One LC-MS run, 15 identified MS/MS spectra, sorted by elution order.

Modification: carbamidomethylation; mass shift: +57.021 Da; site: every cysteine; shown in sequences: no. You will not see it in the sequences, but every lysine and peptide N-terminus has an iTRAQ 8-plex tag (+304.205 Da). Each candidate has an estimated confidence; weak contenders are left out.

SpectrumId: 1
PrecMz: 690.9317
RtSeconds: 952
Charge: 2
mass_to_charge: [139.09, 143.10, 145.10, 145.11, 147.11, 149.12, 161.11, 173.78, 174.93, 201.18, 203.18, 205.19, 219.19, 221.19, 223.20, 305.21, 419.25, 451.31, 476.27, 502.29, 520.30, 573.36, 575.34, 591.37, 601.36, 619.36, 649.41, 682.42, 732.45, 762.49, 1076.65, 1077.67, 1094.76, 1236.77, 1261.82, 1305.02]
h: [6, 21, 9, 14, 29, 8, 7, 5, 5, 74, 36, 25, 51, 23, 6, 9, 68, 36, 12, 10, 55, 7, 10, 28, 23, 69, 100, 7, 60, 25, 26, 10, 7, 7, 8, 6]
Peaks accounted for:
- 451.31: y1 +K
- 649.41: y3 +PT
- 762.49: y4 +I
- 419.25: b1 +N
- 520.30: b2 +T
- 619.36: b3 +V
- 732.45: b4 +I
- 502.29: b2-H2O
- 601.36: b3-H2O
- 591.37: a3
- 682.42: parent-NH3(2+)
- 305.21: intact tag
First choice: NTVIPTK
Confidence: highly likely, 90%
Modified residues: only the fixed ones; Formula: C48[13C]14H109N15[15N]2O17; Explained intensity: 54%

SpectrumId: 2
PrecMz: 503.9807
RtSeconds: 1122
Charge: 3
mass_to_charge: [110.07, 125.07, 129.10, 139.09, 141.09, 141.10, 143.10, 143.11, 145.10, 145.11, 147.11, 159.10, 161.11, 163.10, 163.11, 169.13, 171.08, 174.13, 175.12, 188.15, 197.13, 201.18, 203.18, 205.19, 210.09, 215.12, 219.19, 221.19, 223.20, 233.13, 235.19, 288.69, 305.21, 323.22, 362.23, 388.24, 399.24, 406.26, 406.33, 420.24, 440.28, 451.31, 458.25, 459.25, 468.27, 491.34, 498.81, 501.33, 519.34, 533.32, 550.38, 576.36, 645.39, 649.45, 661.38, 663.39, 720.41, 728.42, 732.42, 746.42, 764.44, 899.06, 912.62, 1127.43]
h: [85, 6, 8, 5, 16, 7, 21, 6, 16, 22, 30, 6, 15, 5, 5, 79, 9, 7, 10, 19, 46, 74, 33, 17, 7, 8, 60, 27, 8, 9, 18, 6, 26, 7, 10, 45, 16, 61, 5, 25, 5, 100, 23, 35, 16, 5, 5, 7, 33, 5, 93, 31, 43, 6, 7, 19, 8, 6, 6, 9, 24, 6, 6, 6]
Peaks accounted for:
- 451.31: y1 +K
- 550.38: y2 +V
- 649.45: y3 +V
- 406.26: b1 +T
- 519.34: b2 +I
- 576.36: b3 +G
- 663.39: b4 +S
- 764.44: b5 +T
- 501.33: b2-H2O
- 645.39: b4-H2O
- 305.21: intact tag
First choice: TIGSTPVVK
Confidence: highly likely, 90%
Modified residues: only the fixed ones; Formula: C54[13C]14H120N16[15N]2O19; Explained intensity: 32%

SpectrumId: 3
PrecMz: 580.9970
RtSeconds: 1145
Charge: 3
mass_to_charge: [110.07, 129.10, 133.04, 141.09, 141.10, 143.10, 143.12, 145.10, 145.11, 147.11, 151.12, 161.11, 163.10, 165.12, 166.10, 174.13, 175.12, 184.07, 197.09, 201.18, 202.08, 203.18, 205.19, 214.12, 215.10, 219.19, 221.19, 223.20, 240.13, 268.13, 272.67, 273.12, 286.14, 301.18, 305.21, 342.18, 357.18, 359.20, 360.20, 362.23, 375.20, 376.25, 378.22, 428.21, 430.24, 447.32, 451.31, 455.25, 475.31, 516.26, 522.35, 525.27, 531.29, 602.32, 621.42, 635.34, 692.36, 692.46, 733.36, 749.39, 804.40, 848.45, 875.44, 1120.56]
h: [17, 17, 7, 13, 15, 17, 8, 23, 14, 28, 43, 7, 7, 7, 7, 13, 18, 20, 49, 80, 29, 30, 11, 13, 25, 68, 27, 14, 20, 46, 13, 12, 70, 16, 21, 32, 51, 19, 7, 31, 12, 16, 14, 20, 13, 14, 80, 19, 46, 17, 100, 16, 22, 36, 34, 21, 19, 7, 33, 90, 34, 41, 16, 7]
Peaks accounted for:
- 451.31: y1 +K
- 522.35: y2 +A
- 621.42: y3 +V
- 362.23: b1 +G
- 475.31: b2 +L
- 635.34: b3 +C
- 692.36: b4 +G
- 749.39: b5 +G
- 848.45: b6 +V
- 1120.56: b9 +NSA
- 447.32: a2
- 214.12: int GGV
- 273.12: int NSA
- 133.04: C(cam) immonium
- 305.21: intact tag
First choice: GLCGGVNSAVAK
Confidence: almost certain, 99%
Modified residues: only the fixed ones; Formula: C60[13C]14H129N21[15N]2O22S; Explained intensity: 32%

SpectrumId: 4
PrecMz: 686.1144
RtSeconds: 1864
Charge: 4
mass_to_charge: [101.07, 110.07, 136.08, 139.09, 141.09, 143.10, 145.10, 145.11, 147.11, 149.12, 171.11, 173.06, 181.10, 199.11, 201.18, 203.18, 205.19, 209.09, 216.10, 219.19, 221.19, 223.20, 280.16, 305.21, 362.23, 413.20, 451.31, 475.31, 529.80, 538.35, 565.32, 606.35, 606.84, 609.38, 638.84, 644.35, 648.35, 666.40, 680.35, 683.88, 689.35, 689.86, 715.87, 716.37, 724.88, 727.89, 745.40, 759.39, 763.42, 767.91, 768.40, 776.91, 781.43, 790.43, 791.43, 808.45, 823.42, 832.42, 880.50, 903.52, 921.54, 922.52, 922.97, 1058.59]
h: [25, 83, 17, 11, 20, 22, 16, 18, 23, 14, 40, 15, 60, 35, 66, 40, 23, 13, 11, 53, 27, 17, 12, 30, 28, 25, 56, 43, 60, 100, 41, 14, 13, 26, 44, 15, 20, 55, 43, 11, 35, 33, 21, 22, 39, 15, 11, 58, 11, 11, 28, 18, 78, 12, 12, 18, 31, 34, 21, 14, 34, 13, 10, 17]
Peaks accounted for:
- 451.31: y1 +K
- 538.35: y2 +S
- 609.38: y3 +A
- 666.40: y4 +G
- 781.43: y5 +D
- 880.50: y6 +V
- 362.23: b1 +G
- 475.31: b2 +L
- 606.35: b3 +M
- 808.45: b5 +TT
- 921.54: b6 +I
- 1058.59: b7 +H
- 529.80: b7(2+)
- 565.32: b8(2+) +A
- 638.84: b9(2+) +M[+15.9949]
- 689.35: b10(2+) +T
- 724.88: b11(2+) +A
- 768.40: b12(2+) +S
- 832.42: b13(2+) +Q
- 763.42: y5-H2O
- 790.43: b5-H2O
- 903.52: b6-H2O
- 680.35: b10-H2O(2+)
- 715.87: b11-H2O(2+)
- 759.39: b12-H2O(2+)
- 823.42: b13-H2O(2+)
- 922.97: b15-NH3(2+)
- 171.11: int PT-CO
- 173.06: int DG
- 181.10: int PT-H2O
- 199.11: int PT
- 216.10: int SQ
- 101.07: Q immonium
- 110.07: H immonium
- 305.21: intact tag
- 716.37: b11-H2O(2+)+i
First choice: GLMTTIHAM[+15.9949]TASQPTVDGASK
Confidence: almost certain, 99%
Modified residues: oxidation on M9; Formula: C102[13C]14H197N31[15N]2O38S2; Explained intensity: 69%

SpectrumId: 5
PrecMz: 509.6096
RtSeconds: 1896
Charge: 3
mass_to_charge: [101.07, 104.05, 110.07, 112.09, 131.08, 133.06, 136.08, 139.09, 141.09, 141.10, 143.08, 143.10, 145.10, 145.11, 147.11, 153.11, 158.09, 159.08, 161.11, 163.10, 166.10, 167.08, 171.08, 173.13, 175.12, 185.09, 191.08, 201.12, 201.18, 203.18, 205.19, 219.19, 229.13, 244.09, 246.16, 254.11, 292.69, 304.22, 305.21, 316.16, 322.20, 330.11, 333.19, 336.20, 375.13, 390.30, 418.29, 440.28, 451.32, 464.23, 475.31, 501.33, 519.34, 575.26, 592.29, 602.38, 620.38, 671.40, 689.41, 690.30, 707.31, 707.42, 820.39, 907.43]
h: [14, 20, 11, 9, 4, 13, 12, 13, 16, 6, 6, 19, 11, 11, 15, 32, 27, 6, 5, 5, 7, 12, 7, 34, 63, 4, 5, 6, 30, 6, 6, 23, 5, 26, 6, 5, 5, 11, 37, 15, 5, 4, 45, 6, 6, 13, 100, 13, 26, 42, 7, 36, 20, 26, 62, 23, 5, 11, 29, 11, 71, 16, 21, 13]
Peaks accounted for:
- 175.12: y1 +R
- 246.16: y2 +A
- 333.19: y3 +S
- 464.23: y4 +M
- 592.29: y5 +Q
- 707.31: y6 +D
- 820.39: y7 +I
- 907.43: y8 +S
- 418.29: b1 +L
- 519.34: b2 +T
- 620.38: b3 +T
- 707.42: b4 +S
- 158.09: y1-NH3
- 229.13: y2-NH3
- 316.16: y3-NH3
- 575.26: y5-NH3
- 690.30: y6-NH3
- 501.33: b2-H2O
- 602.38: b3-H2O
- 689.41: b4-H2O
- 390.30: a1
- 131.08: int SA-CO
- 159.08: int SA
- 173.13: int SI-CO
- 201.12: int SI
- 244.09: int DQ
- 375.13: int DQM
- 101.07: Q immonium
- 104.05: M immonium
- 112.09: R-NH3 immonium
- 305.21: intact tag
First choice: LTTSIDQMSAR
Confidence: almost certain, 99%
Modified residues: only the fixed ones; Formula: C56[13C]7H111N18[15N]O22S; Explained intensity: 69%

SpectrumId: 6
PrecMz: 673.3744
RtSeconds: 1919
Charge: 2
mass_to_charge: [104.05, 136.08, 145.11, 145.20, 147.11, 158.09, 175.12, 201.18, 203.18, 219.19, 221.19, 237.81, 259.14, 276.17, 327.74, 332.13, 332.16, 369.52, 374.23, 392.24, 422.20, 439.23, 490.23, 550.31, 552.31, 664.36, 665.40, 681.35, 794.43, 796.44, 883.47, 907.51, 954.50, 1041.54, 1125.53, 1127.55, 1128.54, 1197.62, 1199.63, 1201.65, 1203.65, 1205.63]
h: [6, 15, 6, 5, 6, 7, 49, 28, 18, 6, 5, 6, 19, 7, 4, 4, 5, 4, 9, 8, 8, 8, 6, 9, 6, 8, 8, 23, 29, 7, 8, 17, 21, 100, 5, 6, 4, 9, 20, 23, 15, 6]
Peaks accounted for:
- 175.12: y1 +R
- 276.17: y2 +T
- 439.23: y3 +Y
- 552.31: y4 +I
- 665.40: y5 +L
- 796.44: y6 +M
- 883.47: y7 +S
- 954.50: y8 +A
- 392.24: b1 +S
- 550.31: b3 +AS
- 681.35: b4 +M
- 794.43: b5 +L
- 907.51: b6 +I
- 158.09: y1-NH3
- 259.14: y2-NH3
- 422.20: y3-NH3
- 664.36: parent-H2O(2+)
- 332.16: int SML
- 104.05: M immonium
- 136.08: Y immonium
First choice: SASMLIYTR
Confidence: almost certain, 99%
Modified residues: only the fixed ones; Formula: C52[13C]7H100N15[15N]O17S; Explained intensity: 48%

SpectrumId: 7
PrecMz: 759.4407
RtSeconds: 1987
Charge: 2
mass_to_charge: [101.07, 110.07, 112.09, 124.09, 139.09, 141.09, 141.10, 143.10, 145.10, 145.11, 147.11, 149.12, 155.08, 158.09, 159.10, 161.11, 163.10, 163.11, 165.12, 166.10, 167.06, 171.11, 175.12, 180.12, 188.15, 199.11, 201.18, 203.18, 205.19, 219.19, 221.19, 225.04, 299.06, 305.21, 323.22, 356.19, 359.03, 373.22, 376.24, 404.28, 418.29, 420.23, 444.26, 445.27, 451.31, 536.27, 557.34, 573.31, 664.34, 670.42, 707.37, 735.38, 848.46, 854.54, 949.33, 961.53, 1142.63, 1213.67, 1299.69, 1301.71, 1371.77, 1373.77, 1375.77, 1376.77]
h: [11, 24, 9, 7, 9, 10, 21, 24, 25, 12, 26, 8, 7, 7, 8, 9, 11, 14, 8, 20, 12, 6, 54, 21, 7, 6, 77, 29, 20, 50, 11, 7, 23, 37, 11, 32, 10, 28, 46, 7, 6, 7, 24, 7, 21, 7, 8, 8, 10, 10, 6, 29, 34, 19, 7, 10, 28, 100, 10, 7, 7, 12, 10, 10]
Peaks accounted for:
- 175.12: y1 +R
- 373.22: y3 +PT
- 444.26: y4 +A
- 557.34: y5 +L
- 670.42: y6 +I
- 854.54: y8 +AL
- 1142.63: y10 +CQ
- 376.24: b1 +A
- 536.27: b2 +C
- 664.34: b3 +Q
- 735.38: b4 +A
- 848.46: b5 +L
- 961.53: b6 +I
- 158.09: y1-NH3
- 356.19: y3-NH3
- 101.07: Q immonium
- 112.09: R-NH3 immonium
- 305.21: intact tag
First choice: ACQALILAPTR
Confidence: almost certain, 99%
Modified residues: only the fixed ones; Formula: C59[13C]7H116N19[15N]O18S; Explained intensity: 35%

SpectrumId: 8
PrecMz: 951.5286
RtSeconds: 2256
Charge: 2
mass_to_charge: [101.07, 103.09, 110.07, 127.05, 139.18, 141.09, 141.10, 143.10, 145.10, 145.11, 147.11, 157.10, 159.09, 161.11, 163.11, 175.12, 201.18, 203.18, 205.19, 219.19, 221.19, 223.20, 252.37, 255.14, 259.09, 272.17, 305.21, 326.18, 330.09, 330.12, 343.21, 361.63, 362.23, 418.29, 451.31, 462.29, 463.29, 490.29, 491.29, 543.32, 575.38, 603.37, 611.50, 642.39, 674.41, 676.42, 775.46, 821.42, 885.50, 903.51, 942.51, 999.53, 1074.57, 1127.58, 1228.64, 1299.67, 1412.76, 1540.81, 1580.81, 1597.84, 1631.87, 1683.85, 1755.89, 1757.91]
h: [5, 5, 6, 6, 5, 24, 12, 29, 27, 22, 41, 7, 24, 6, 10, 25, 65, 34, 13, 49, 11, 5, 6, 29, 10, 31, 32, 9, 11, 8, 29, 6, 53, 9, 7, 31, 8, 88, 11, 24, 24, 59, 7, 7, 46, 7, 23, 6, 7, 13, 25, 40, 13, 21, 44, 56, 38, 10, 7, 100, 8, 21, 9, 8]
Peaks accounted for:
- 175.12: y1 +R
- 272.17: y2 +P
- 343.21: y3 +A
- 543.32: y5 +TV
- 642.39: y6 +V
- 885.50: y8 +GW
- 942.51: y9 +G
- 999.53: y10 +G
- 1127.58: y11 +Q
- 1228.64: y12 +T
- 1299.67: y13 +A
- 1412.76: y14 +L
- 1540.81: y15 +Q
- 362.23: b1 +G
- 490.29: b2 +Q
- 603.37: b3 +L
- 674.41: b4 +A
- 775.46: b5 +T
- 903.51: b6 +Q
- 1074.57: b9 +GGG
- 255.14: y2-NH3
- 326.18: y3-NH3
- 462.29: a2
- 575.38: a3
- 101.07: Q immonium
- 159.09: W immonium
- 305.21: intact tag
First choice: GQLATQGGGWVTVAPR
Confidence: almost certain, 99%
Modified residues: only the fixed ones; Formula: C77[13C]7H136N25[15N]O24; Explained intensity: 56%

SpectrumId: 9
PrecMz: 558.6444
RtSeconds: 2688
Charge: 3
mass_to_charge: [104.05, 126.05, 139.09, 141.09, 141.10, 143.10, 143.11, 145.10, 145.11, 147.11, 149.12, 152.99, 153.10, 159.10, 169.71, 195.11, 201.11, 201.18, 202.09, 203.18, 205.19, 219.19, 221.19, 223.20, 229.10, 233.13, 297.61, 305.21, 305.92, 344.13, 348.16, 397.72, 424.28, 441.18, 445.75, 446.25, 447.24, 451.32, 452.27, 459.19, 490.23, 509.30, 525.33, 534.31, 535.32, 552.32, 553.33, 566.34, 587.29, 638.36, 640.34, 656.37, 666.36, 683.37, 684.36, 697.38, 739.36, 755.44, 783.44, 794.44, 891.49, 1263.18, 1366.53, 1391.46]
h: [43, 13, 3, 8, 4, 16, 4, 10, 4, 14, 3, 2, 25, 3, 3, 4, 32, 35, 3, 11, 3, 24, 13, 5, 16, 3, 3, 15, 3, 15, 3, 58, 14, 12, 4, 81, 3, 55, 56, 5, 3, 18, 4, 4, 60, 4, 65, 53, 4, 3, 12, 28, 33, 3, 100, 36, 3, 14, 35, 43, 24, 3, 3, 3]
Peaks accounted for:
- 451.32: y1 +K
- 566.34: y2 +D
- 697.38: y3 +M
- 794.44: y4 +P
- 397.72: y4(2+)
- 891.49: y5 +P
- 446.25: y5(2+)
- 452.27: b1 +F
- 553.33: b2 +T
- 684.36: b3 +M
- 783.44: b4 +V
- 535.32: b2-H2O
- 666.36: b3-H2O
- 424.28: a1
- 525.33: a2
- 656.37: a3
- 755.44: a4
- 195.11: int PP
- 201.11: int PM-CO
- 229.10: int PM
- 344.13: int PMD
- 441.18: int PPMD
- 104.05: M immonium
First choice: FTMVPPMDK
Confidence: almost certain, 99%
Modified residues: only the fixed ones; Formula: C62[13C]14H124N16[15N]2O19S2; Explained intensity: 74%

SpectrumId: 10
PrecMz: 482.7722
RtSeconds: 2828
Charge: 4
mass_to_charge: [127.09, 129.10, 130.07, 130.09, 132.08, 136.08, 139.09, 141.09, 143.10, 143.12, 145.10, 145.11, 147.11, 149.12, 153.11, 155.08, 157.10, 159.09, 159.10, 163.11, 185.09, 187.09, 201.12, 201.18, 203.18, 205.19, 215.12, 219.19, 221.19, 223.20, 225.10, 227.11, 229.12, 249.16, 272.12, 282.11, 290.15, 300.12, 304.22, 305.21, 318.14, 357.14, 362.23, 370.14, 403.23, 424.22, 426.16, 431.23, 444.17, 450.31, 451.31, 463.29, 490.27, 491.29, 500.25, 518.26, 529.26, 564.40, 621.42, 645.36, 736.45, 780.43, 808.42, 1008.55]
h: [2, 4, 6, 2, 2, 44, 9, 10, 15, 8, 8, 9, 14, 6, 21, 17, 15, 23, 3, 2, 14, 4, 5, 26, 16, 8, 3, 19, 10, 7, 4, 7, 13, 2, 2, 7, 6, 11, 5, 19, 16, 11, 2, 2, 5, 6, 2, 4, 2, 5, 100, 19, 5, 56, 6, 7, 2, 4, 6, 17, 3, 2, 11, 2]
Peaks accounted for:
- 451.31: y1 +K
- 564.40: y2 +I
- 621.42: y3 +G
- 736.45: y4 +D
- 491.29: b1 +W
- 645.36: b3 +PG
- 808.42: b4 +Y
- 403.23: y5-H2O(2+)
- 463.29: a1
- 780.43: a4
- 127.09: int PG-CO
- 155.08: int PG
- 157.10: int SP-CO
- 185.09: int SP
- 201.12: int LS
- 282.11: int PSD-H2O
- 300.12: int PSD
- 318.14: int PGY
- 357.14: int PSDG
- 431.23: int PGYL
- 136.08: Y immonium
- 159.09: W immonium
- 305.21: intact tag
First choice: WPGYLSPSDGIK
Confidence: almost certain, 99%
Modified residues: only the fixed ones; Formula: C76[13C]14H138N20[15N]2O24; Explained intensity: 59%

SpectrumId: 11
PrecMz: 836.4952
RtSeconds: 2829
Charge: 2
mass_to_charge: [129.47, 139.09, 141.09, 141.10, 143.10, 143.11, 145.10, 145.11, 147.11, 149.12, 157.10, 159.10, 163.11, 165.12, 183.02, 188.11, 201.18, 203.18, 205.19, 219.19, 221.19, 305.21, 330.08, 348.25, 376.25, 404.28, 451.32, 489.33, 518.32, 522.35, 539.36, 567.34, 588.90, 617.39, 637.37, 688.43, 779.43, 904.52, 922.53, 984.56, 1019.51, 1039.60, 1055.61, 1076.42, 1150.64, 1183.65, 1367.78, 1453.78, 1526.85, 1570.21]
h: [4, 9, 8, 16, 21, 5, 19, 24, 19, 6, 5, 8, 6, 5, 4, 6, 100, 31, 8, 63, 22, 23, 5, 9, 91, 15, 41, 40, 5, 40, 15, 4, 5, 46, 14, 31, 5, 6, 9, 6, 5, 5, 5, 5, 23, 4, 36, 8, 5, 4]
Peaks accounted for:
- 451.32: y1 +K
- 522.35: y2 +A
- 984.56: y6
- 1055.61: y7 +A
- 1183.65: y8 +Q
- 376.25: b1 +A
- 489.33: b2 +L
- 617.39: b3 +Q
- 688.43: b4 +A
- 922.53: b6 +FS
- 1150.64: b8 +LD
- 904.52: b6-H2O
- 348.25: a1
First choice: ALQAFSLDAK
Confidence: almost certain, 99%
Modified residues: only the fixed ones; Formula: C62[13C]14H126N18[15N]2O21; Explained intensity: 39%

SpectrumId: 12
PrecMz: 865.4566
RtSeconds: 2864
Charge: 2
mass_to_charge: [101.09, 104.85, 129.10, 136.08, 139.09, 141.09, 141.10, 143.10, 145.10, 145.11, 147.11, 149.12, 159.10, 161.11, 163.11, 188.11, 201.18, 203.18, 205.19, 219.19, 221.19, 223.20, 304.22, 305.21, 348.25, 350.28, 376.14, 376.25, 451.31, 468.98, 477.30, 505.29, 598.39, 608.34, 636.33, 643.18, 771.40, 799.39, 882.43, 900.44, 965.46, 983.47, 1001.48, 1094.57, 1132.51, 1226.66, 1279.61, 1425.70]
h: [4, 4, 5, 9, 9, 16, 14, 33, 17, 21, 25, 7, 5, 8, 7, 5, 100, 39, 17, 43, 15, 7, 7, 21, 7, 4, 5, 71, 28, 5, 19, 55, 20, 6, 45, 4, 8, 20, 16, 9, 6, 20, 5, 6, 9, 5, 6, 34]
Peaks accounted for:
- 451.31: y1 +K
- 598.39: y2 +F
- 1094.57: y6
- 376.25: b1 +A
- 505.29: b2 +E
- 636.33: b3 +M
- 799.39: b4 +Y
- 900.44: b5 +T
- 1001.48: b6 +T
- 1132.51: b7 +M
- 1279.61: b8 +F
- 882.43: b5-H2O
- 983.47: b6-H2O
- 348.25: a1
- 477.30: a2
- 608.34: a3
- 771.40: a4
- 136.08: Y immonium
- 305.21: intact tag
First choice: AEMYTTMFK
Confidence: almost certain, 99%
Modified residues: only the fixed ones; Formula: C64[13C]14H124N16[15N]2O21S2; Explained intensity: 45%

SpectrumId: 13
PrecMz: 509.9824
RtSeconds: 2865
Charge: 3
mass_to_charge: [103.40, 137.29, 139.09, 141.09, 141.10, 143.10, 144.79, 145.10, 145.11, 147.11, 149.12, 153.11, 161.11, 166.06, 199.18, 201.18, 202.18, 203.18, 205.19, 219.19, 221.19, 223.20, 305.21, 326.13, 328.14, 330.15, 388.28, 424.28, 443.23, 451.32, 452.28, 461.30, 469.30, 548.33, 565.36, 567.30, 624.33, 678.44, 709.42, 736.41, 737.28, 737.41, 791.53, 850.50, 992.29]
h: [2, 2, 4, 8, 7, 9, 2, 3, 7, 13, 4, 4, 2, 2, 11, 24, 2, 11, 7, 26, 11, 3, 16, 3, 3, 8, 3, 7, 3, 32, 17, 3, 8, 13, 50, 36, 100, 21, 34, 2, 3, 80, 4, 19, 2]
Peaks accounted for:
- 451.32: y1 +K
- 565.36: y2 +N
- 678.44: y3 +L
- 791.53: y4 +I
- 452.28: b1 +F
- 567.30: b2 +D
- 624.33: b3 +G
- 737.41: b4 +I
- 850.50: b5 +I
- 548.33: y2-NH3
- 424.28: a1
- 709.42: a4
- 305.21: intact tag
First choice: FDGIILNK
Confidence: almost certain, 99%
Modified residues: only the fixed ones; Formula: C57[13C]14H118N16[15N]2O18; Explained intensity: 68%

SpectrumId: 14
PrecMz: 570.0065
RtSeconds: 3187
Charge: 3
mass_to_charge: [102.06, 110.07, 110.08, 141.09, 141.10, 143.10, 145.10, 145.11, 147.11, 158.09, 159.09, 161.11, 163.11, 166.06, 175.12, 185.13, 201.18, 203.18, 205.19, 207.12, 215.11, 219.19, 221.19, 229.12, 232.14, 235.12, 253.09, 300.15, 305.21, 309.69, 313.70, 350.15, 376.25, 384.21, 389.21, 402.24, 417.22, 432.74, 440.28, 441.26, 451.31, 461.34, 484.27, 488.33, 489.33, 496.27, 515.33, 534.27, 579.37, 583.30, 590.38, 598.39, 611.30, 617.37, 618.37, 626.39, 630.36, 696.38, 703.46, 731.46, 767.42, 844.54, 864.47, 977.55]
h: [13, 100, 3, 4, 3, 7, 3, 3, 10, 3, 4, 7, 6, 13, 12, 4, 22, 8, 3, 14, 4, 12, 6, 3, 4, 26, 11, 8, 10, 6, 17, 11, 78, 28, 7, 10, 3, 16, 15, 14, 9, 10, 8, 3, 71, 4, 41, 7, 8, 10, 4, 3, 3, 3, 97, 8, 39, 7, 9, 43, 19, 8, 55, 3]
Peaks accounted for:
- 175.12: y1 +R
- 232.14: y2 +G
- 402.24: y4 +AV
- 515.33: y5 +L
- 630.36: y6 +D
- 767.42: y7 +H
- 384.21: y7(2+)
- 864.47: y8 +P
- 432.74: y8(2+)
- 977.55: y9 +L
- 376.25: b1 +A
- 489.33: b2 +I
- 618.37: b3 +E
- 731.46: b4 +L
- 844.54: b5 +L
- 158.09: y1-NH3
- 215.11: y2-NH3
- 461.34: a2
- 590.38: a3
- 703.46: a4
- 185.13: int LA
- 207.12: int PH-CO
- 229.12: int DL
- 235.12: int PH
- 253.09: int HD
- 300.15: int DLA
- 350.15: int PHD
- 534.27: int PHDLA
- 102.06: E immonium
- 110.07: H immonium
First choice: AIELLPHDLAVGR
Confidence: almost certain, 99%
Modified residues: only the fixed ones; Formula: C70[13C]7H130N21[15N]O21; Explained intensity: 75%

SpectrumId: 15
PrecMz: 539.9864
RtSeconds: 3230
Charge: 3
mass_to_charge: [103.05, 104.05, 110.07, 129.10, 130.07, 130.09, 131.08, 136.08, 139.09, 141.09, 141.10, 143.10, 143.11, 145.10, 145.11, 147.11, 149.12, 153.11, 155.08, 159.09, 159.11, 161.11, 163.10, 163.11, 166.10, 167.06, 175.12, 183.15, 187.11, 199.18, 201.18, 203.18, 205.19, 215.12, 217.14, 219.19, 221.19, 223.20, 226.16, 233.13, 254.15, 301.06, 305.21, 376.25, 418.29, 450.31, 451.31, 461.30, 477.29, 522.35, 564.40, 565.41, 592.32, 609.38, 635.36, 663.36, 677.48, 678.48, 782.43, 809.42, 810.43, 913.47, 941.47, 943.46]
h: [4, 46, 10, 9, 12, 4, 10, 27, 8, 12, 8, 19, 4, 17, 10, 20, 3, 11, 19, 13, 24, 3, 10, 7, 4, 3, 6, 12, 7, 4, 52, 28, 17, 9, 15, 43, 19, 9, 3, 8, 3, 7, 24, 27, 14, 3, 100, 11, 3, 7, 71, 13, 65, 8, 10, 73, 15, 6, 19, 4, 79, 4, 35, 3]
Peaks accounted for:
- 451.31: y1 +K
- 564.40: y2 +L
- 677.48: y3 +I
- 376.25: b1 +A
- 477.29: b2 +T
- 592.32: b3 +D
- 663.36: b4 +A
- 810.43: b5 +F
- 941.47: b6 +M
- 635.36: a4
- 782.43: a5
- 913.47: a6
- 104.05: M immonium
- 305.21: intact tag
First choice: ATDAFMILK
Confidence: almost certain, 99%
Modified residues: only the fixed ones; Formula: C60[13C]14H124N16[15N]2O19S; Explained intensity: 50%

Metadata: Material from Prorocentrum donghaiense was analysed. Sample details: material: cells; medium: K medium in filtered seawater (30 psu); itraq mix: 19, 22, 25 and 28 °C, two biological replicates each. enzyme=trypsin. Mass spectrometer: Q Exactive. Fragmentation method: HCD.